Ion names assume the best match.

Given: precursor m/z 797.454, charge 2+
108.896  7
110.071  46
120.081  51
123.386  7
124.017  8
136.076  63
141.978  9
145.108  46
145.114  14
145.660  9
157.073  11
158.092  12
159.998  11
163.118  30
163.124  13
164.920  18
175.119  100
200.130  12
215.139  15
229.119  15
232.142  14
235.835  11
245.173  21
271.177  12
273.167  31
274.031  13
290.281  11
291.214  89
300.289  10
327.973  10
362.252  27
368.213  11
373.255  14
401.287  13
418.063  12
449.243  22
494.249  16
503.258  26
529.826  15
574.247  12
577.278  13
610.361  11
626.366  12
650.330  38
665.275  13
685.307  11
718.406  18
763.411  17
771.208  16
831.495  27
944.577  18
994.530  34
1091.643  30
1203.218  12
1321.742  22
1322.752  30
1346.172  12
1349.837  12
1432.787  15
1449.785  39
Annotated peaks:
y1	175.119
y3	401.287
y6	718.406
y7	831.495
y8	944.577
y9	1091.643
y11	1321.742
b1	273.167
b3	503.258
b4	650.330
b5	763.411
y1-17	158.092
y2-17	271.177
a1	245.173
immonium F	120.081
tag ion	145.108
y11 isotope	1322.752
ID: [iTRAQ4plex]-QTEFIITSEILR (0.99)
Mods: an iTRAQ 4-plex tag on the N-terminus
Elemental formula: C69[13C]3H120N17[15N]O22
Theoretical neutral mass: 1592.8896 Da
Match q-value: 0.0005
Protein's organism: Mus musculus
Observed mass: 1592.893 Da
Order not fixed by the main ion series: T2-E3, T7-E9

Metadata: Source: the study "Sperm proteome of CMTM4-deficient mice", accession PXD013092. The sample was sourced from Mus musculus. Recorded for this sample: material: sperm; itraq mix: Cmtm4 knockout and wild type. The proteins underwent trypsin digestion. Acquisition was done on Q Exactive.